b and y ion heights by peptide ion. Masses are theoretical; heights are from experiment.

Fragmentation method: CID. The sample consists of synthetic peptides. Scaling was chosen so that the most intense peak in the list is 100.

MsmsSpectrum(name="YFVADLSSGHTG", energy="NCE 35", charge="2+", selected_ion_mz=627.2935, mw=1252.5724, masses=[943.448, 844.380, 311.139, 545.231, 773.342, 410.207, 658.315, 458.199, 709.356, 596.271, 796.388, 481.245, 545.762, 589.777, 371.167, 472.228, 1077.500, 539.254, 883.420, 1090.516, 314.146, 940.441], heights=[100, 90, 57, 45, 45, 26, 24, 23, 21, 16, 12, 11, 11, 10, 7, 7, 6, 4, 4, 3, 2, 2], ion=["y_10", "y_9", "b_2", "y_6", "y_8", "b_3", "y_7", "y_5", "b_6", "b_5", "b_7", "b_4", "y_11 2+", "b_11 2+", "y_4", "y_10 2+", "b_10", "b_10 2+", "b_8", "y_11", "y_3", "b_9"])

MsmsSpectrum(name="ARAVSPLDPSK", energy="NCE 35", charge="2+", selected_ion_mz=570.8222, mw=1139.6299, masses=[810.447, 331.198, 234.145, 695.420, 913.499, 994.532, 446.225, 485.283, 656.361, 743.393, 398.251], heights=[100, 49, 4, 4, 3, 3, 2, 2, 2, 2, 1], ion=["b_8", "y_3", "y_2", "b_7", "y_9", "b_10", "y_4", "b_5", "y_6", "y_7", "b_4"])

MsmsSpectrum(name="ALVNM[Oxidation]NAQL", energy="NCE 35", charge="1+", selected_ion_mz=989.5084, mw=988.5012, masses=[858.414, 730.355, 706.319, 805.387, 659.318, 545.275, 592.276, 918.471, 445.241], heights=[100, 59, 49, 31, 11, 10, 7, 2, 1], ion=["b_8", "b_7", "y_6", "y_7", "b_6", "b_5", "y_5", "y_8", "y_4"])

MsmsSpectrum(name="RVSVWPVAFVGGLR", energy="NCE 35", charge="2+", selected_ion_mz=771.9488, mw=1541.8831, masses=[915.541, 288.203, 1101.620, 628.357, 1141.652, 1386.789, 1287.721, 895.515, 1042.583, 1368.779, 644.364, 600.848, 824.478, 719.420, 1255.695, 501.314, 1198.673, 442.277, 648.383, 1200.689, 448.261, 818.488, 343.209, 402.246, 551.314, 571.329, 684.893, 693.898, 725.409, 412.742, 458.274, 521.795, 256.177, 360.214], heights=[100, 67, 47, 46, 39, 37, 35, 33, 32, 30, 25, 21, 21, 18, 16, 14, 14, 12, 12, 11, 9, 9, 5, 5, 5, 5, 5, 5, 5, 4, 4, 4, 2, 2], ion=["y_9", "y_2", "y_10", "b_5", "b_10", "y_13", "y_12", "b_8", "b_9", "b_13", "y_12 2+", "y_11 2+", "b_7", "y_7", "b_12", "y_5", "b_11", "b_4", "y_6", "y_11", "b_8 2+", "y_8", "b_3", "y_4", "y_10 2+", "b_10 2+", "b_13 2+", "y_13 2+", "b_6", "b_7 2+", "y_9 2+", "b_9 2+", "b_2", "y_7 2+"])

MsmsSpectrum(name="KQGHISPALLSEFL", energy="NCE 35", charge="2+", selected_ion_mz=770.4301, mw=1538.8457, masses=[704.883, 631.349, 1045.615, 564.325, 651.357, 932.531, 889.503, 976.535, 523.311, 1261.690, 566.827, 279.170, 608.329, 1132.647, 819.447, 451.241, 495.245, 613.843, 706.383, 721.413, 466.769, 1089.619, 1283.699], heights=[100, 43, 29, 18, 15, 15, 14, 12, 10, 9, 7, 6, 6, 6, 5, 3, 3, 3, 3, 3, 2, 2, 2], ion=["b_13 2+", "b_12 2+", "b_10", "b_5", "b_6", "b_9", "y_8", "y_9", "b_10 2+", "b_12", "b_11 2+", "y_2", "y_5", "b_11", "b_8", "b_4", "y_4", "y_11 2+", "y_13 2+", "y_6", "b_9 2+", "y_10", "y_12"])

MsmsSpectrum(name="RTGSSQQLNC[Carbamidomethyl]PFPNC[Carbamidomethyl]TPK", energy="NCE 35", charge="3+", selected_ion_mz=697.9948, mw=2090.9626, masses=[566.762, 960.461, 716.340, 480.734, 560.749, 486.746, 358.673, 973.436, 1132.516, 615.288, 617.300, 737.349, 745.359, 972.486, 858.443, 874.386, 345.213, 674.313, 863.408, 917.914, 244.166, 429.725, 738.342, 1120.491, 245.124, 505.244, 619.287, 924.909, 1234.534, 373.183, 489.242, 794.370, 402.210, 432.208, 968.438, 258.156, 309.154, 315.178, 889.403, 802.371, 1376.638], heights=[100, 67, 42, 37, 22, 17, 12, 12, 12, 11, 11, 11, 11, 11, 10, 10, 8, 8, 8, 8, 7, 7, 7, 7, 6, 6, 6, 6, 6, 4, 4, 4, 3, 3, 3, 2, 2, 2, 2, 1, 1], ion=["b_10 2+", "y_8", "y_6", "y_8 2+", "y_9 2+", "b_9 2+", "y_6 2+", "b_17 2+", "b_10", "b_11 2+", "b_6", "b_13 2+", "b_7", "b_9", "b_8", "b_15 2+", "y_3", "y_11 2+", "y_7", "y_16 2+", "y_2", "b_8 2+", "y_12 2+", "y_9", "b_5 2+", "y_4", "y_5", "b_16 2+", "y_10", "b_7 2+", "b_5", "b_14 2+", "b_4", "y_7 2+", "y_17 2+", "b_2", "b_6 2+", "b_3", "y_15 2+", "y_13 2+", "b_12"])

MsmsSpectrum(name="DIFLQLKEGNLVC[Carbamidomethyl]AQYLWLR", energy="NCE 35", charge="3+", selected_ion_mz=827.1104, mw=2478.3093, masses=[1003.524, 1109.556, 474.282, 636.353, 946.982, 1096.564, 685.888, 750.430, 587.366, 949.525, 555.282, 996.030, 475.266, 730.413, 875.459, 878.488, 801.421, 932.001, 765.903, 1153.106, 1370.768, 604.816, 865.451, 1208.625, 1052.572, 718.379, 1158.615, 288.203, 1126.106, 1271.699, 579.811, 987.551, 1044.572, 746.890, 811.411, 617.329, 661.358, 858.508, 376.187, 489.271, 439.748, 1182.648, 494.279, 522.790, 429.758, 1321.708, 375.719, 1601.836], heights=[100, 71, 64, 52, 47, 36, 35, 30, 27, 25, 23, 21, 18, 18, 18, 17, 15, 15, 14, 14, 14, 13, 13, 13, 11, 10, 10, 9, 9, 9, 8, 8, 8, 7, 7, 6, 6, 6, 5, 5, 4, 4, 3, 3, 2, 2, 1, 1], ion=["b_17 2+", "y_8", "y_3", "b_11 2+", "b_16 2+", "b_18 2+", "b_12 2+", "y_5", "y_4", "y_7", "y_8 2+", "y_16 2+", "y_7 2+", "b_6", "y_14 2+", "y_6", "b_14 2+", "y_15 2+", "b_13 2+", "b_19 2+", "b_12", "y_9 2+", "b_15 2+", "y_9", "y_17 2+", "y_11 2+", "b_10", "y_2", "y_18 2+", "b_11", "b_10 2+", "b_8", "b_9", "y_12 2+", "y_13 2+", "b_5", "y_10 2+", "b_7", "b_3", "b_4", "y_6 2+", "y_19 2+", "b_8 2+", "b_9 2+", "b_7 2+", "y_10", "y_5 2+", "b_14"])

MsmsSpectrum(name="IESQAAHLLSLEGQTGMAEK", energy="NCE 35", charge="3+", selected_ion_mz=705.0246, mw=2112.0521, masses=[646.846, 821.382, 983.981, 789.910, 883.941, 950.425, 535.254, 675.357, 739.386, 636.302, 935.970, 919.459, 525.783, 582.325, 963.526, 764.361, 1050.558, 482.267, 1150.541, 478.233, 347.193, 818.420, 532.258, 243.134, 575.774, 1163.642, 276.155, 688.858, 850.442, 330.166, 411.195, 425.725, 458.225, 475.716, 600.299, 757.388, 892.454, 1000.491, 737.358, 792.906, 1063.509, 1292.684, 382.684, 529.262, 828.425, 1349.706, 239.620, 369.182], heights=[100, 85, 45, 42, 36, 34, 33, 25, 24, 23, 22, 18, 17, 16, 16, 14, 14, 13, 11, 10, 9, 8, 7, 6, 6, 6, 5, 5, 5, 4, 4, 4, 4, 4, 4, 4, 4, 4, 3, 3, 3, 3, 2, 2, 2, 2, 1, 1], ion=["b_12 2+", "y_8", "b_19 2+", "b_15 2+", "b_17 2+", "y_9", "y_5", "b_13 2+", "b_14 2+", "y_6", "y_18 2+", "b_18 2+", "b_10 2+", "b_11 2+", "b_9", "y_7", "b_10", "b_9 2+", "y_11", "y_4", "y_3", "b_16 2+", "y_10 2+", "b_2", "y_11 2+", "b_11", "y_2", "y_13 2+", "b_8", "b_3", "y_8 2+", "b_8 2+", "b_4", "y_9 2+", "b_6", "y_14 2+", "y_17 2+", "y_19 2+", "b_7", "y_15 2+", "y_10", "b_12", "y_7 2+", "b_5", "y_16 2+", "b_13", "y_4 2+", "b_7 2+"])

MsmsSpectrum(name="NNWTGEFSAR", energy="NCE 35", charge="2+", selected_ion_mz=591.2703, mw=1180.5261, masses=[477.227, 767.368, 666.321, 953.448, 415.172, 480.257, 516.220, 229.093, 534.249, 333.188, 609.299, 573.242, 246.156, 702.284, 849.353, 936.385], heights=[100, 45, 31, 31, 24, 14, 11, 9, 7, 6, 4, 3, 2, 2, 1, 1], ion=["y_8 2+", "y_7", "y_6", "y_8", "b_3", "y_4", "b_4", "b_2", "y_9 2+", "y_3", "y_5", "b_5", "y_2", "b_6", "b_7", "b_8"])

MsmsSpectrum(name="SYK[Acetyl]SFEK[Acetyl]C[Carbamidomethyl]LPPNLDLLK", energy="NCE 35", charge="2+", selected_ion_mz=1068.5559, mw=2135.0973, masses=[909.540, 1227.571, 1182.655, 1022.624, 1352.761, 943.508, 1715.904, 812.488, 954.457, 1114.487, 1481.803, 1628.872, 421.208, 488.308, 784.351, 1324.624, 1648.804, 1989.999, 601.392, 1535.720, 1876.915], heights=[100, 34, 12, 10, 8, 5, 5, 4, 4, 4, 4, 3, 2, 2, 2, 2, 2, 2, 1, 1, 1], ion=["y_8", "b_9", "y_10", "y_9", "y_11", "y_15 2+", "y_14", "y_7", "b_7", "b_8", "y_12", "y_13", "b_3", "y_4", "b_6", "b_10", "b_13", "b_16", "y_5", "b_12", "b_15"])

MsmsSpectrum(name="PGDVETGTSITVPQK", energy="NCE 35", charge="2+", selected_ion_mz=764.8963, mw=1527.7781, masses=[372.224, 1031.573, 1157.568, 930.525, 1160.616, 498.219, 572.340, 270.108, 471.293, 873.504, 369.177, 599.267, 757.336, 1058.500, 580.812, 685.424, 772.456, 957.452, 1259.684, 656.289, 844.368, 1382.680, 275.171, 716.370, 1374.711, 687.859, 1431.733], heights=[100, 44, 38, 35, 27, 18, 18, 13, 13, 11, 10, 10, 10, 10, 9, 8, 8, 7, 5, 4, 3, 3, 2, 2, 2, 1, 1], ion=["y_3", "y_10", "b_12", "y_9", "y_11", "b_5", "y_5", "b_3", "y_4", "y_8", "b_4", "b_6", "b_8", "b_11", "y_11 2+", "y_6", "y_7", "b_10", "y_12", "b_7", "b_9", "b_14", "y_2", "y_14 2+", "y_13", "y_13 2+", "y_14"])

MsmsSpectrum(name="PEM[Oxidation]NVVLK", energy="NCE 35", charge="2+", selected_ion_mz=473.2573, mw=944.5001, masses=[719.412, 587.249, 458.334, 227.103, 848.455, 572.377, 260.197, 686.318, 799.402, 359.265, 374.138, 147.113, 488.181, 360.210, 424.731, 286.692], heights=[100, 98, 96, 46, 46, 45, 41, 41, 37, 33, 32, 27, 20, 16, 14, 5], ion=["y_6", "b_5", "y_4", "b_2", "y_7", "y_5", "y_2", "b_6", "b_7", "y_3", "b_3", "y_1", "b_4", "y_6 2+", "y_7 2+", "y_5 2+"])

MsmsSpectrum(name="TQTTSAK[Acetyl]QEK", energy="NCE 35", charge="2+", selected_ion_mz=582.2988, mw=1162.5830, masses=[574.320, 934.484, 833.436, 230.114, 732.389, 645.357, 404.214, 432.209, 331.161, 467.746, 531.775, 519.241, 760.384, 1017.485, 276.155], heights=[100, 50, 20, 17, 11, 7, 4, 4, 3, 3, 3, 2, 2, 2, 1], ion=["y_4", "y_8", "y_7", "b_2", "y_6", "y_5", "y_3", "b_4", "b_3", "y_8 2+", "y_9 2+", "b_5", "b_7", "b_9", "y_2"])